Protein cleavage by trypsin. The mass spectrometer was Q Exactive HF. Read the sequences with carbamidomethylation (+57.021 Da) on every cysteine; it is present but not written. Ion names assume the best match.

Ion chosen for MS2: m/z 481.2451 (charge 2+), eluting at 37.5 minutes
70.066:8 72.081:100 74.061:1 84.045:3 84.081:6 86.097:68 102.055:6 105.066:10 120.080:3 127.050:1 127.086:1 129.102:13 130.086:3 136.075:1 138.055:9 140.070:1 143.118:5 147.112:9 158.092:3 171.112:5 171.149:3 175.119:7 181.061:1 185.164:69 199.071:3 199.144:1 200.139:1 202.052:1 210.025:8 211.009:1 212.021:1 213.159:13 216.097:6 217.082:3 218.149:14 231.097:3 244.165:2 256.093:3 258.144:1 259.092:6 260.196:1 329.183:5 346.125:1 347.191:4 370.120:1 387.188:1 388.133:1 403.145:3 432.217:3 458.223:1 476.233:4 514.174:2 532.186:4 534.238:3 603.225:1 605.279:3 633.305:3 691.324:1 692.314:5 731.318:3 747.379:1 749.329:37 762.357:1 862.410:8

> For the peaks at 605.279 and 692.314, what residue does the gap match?
Subtraction gives 87.035, which matches the residue mass of serine (S) (87.032).

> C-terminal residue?
Lysine, written K.

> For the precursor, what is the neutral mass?
Computed: 960.476 Da. Method: (m/z − 1.00728) × 2.

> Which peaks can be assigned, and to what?
imm. V at 72.081, imm. E-18 at 84.045, imm. K-17 at 84.081, imm. L/I at 86.097, imm. E at 102.055, y1-18 at 129.102, y1-17 at 130.086, int(LG-28) at 143.118, y1 at 147.112, int(LG) at 171.112, a2 at 185.164, int(SE-18) at 199.071, y2-18 at 200.139, b2 at 213.159, int(SE) at 217.082, y2 at 218.149, int(EE-28) at 231.097, int(LGS) at 258.144, int(EE) at 259.092, y3-18 at 329.183, int(SEE) at 346.125, y3 at 347.191, int(LGSE) at 387.188, int(EEE) at 388.133, int(GSEE) at 403.145, y4-18 at 458.223, y4 at 476.233, y5 at 605.279, y6 at 692.314, y7-18 at 731.318, y7 at 749.329, y8 at 862.410

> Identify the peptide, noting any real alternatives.
VLGSEEEAK
Certainty: very strong

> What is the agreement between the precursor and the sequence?
Since the calculated m/z is 481.2455, the error works out to -0.8 ppm.

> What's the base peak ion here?
That's imm. V at m/z 72.081, in other words the immonium ion of valine.

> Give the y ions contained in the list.
y1, y2, y3, y4, y5, y6, y7 and y8.